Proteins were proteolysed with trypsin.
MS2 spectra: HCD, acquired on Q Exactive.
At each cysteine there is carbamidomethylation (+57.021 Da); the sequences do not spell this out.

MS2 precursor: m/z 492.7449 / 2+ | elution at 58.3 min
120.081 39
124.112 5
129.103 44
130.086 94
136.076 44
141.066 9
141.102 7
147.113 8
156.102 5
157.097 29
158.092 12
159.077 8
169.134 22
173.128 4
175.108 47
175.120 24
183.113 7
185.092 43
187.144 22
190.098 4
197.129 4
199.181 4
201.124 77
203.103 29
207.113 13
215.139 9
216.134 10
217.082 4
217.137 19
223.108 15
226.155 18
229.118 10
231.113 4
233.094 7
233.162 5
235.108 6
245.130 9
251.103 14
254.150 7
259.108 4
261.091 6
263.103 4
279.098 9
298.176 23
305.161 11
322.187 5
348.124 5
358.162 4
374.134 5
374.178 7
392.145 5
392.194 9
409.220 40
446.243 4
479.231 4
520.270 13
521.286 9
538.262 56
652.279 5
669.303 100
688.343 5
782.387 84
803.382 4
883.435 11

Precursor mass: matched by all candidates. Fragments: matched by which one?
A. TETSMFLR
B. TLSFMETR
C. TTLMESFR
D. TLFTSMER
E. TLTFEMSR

TTLMESFR, listed as C. Matched b and y ion counts: 2 for A, 3 for B, 8 for C, 3 for D and 4 for E.

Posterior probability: 0.99
Explained peaks: [(669.303, "y5"), (782.387, "y6"), (538.262, "y4"), (175.108, "a2"), (185.092, "b2-H2O"), (409.220, "y3"), (120.081, "imm. F"), (203.103, "b2"), (175.120, "y1"), (298.176, "b3-H2O"), (187.144, "internal TL-CO"), (217.137, "internal LM-CO"), (207.113, "internal SF-CO"), (158.092, "y1-NH3"), (305.161, "y2-NH3"), (883.435, "y7"), (245.130, "internal LM"), (392.194, "y3-NH3"), (215.139, "internal TL"), (233.094, "internal ME-CO"), (235.108, "internal SF"), (261.091, "internal ME"), (652.279, "y5-NH3"), (322.187, "y2"), (348.124, "internal MES"), (197.129, "internal TL-H2O"), (217.082, "internal ES")]